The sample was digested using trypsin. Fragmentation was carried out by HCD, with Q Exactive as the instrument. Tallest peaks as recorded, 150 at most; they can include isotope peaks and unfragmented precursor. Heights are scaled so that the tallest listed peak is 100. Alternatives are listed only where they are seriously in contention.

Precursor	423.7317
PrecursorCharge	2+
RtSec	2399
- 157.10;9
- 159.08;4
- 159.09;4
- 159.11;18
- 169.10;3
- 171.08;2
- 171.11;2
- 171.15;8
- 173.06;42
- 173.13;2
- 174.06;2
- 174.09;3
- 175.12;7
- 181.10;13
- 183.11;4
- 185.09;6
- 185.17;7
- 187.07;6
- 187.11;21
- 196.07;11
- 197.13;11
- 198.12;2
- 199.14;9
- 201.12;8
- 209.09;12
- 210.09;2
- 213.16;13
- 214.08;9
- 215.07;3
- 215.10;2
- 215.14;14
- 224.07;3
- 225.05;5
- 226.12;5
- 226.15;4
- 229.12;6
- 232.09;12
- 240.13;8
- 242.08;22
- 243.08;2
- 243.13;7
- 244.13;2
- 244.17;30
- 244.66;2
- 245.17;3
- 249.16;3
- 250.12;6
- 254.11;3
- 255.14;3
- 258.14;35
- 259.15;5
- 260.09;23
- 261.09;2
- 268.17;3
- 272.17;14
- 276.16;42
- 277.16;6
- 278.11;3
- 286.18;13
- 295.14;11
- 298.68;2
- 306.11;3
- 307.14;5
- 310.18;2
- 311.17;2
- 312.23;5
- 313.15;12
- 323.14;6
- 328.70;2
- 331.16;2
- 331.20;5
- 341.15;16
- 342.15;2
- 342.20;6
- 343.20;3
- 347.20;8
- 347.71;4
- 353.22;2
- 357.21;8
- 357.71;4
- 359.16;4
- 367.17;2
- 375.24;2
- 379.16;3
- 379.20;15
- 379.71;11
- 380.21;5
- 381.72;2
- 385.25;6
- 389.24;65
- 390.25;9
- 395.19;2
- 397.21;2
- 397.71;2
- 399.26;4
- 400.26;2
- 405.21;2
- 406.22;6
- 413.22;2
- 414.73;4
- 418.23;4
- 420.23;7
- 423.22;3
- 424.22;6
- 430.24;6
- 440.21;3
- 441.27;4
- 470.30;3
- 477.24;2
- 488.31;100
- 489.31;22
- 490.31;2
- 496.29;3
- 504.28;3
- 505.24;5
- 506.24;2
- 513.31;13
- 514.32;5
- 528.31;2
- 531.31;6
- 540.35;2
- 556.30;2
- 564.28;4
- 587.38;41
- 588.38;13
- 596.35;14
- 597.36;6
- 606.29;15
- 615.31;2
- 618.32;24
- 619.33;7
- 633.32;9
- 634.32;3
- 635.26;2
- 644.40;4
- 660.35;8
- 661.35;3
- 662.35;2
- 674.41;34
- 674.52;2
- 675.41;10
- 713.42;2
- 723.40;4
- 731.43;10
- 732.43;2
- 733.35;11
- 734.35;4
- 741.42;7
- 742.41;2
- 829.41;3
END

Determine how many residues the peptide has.
8 residues.

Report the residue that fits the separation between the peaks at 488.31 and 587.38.
The residue mass of valine (V) is 99.07, which matches the gap of 99.07.

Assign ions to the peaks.
159.11 [int. SV-CO] | 169.10 [int. SV-H2O] | 171.15 [int. VV-CO] | 173.06 [b(2)] | 174.06 [b(2) M+1] | 185.17 [int. VL-CO] | 187.11 [int. SV] | 199.14 [int. VV] | 213.16 [int. VL] | 215.14 [int. LE-CO] | 226.12 [int. GSV-H2O] | 232.09 [a(3)] | 242.08 [b(3)-H2O] | 243.08 [b(3)-H2O M+1] | 243.13 [int. LE] | 244.13 [int. GSV] | 244.66 [y(4)^2] | 258.14 [y(2)-H2O] | 259.15 [y(2)-H2O M+1] | 260.09 [b(3)] | 261.09 [b(3) M+1] | 268.17 [int. SVV-H2O] | 276.16 [y(2)] | 277.16 [y(2) M+1] | 286.18 [int. SVV] | 312.23 [int. VVL] | 328.70 [y(6)-H2O^2] | 331.16 [a(4)] | 341.15 [b(4)-H2O] | 342.15 [b(4)-H2O M+1] | 342.20 [int. VLE] | 343.20 [int. GSVV] | 357.21 [y(7)-H2O^2] | 357.71 [y(7)-H2O^2 M+1] | 359.16 [b(4)] | 389.24 [y(3)] | 399.26 [int. SVVL] | 400.26 [int. SVVL M+1] | 414.73 [parent-H2O^2] | 440.21 [b(5)-H2O] | 441.27 [int. VVLE] | 470.30 [y(4)-H2O] | 488.31 [y(4)] | 489.31 [y(4) M+1] | 490.31 [y(4) M+2] | 587.38 [y(5)] | 588.38 [y(5) M+1] | 674.41 [y(6)] | 675.41 [y(6) M+1] | 713.42 [y(7)-H2O] | 731.43 [y(7)] | 732.43 [y(7) M+1]

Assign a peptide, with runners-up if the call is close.
DGSVVLEK - secure, 99%

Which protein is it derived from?
Chaperonin GroEL (groEL, O67943), residues 461 to 468.

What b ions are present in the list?
b2, b3 and b4.

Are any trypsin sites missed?
None.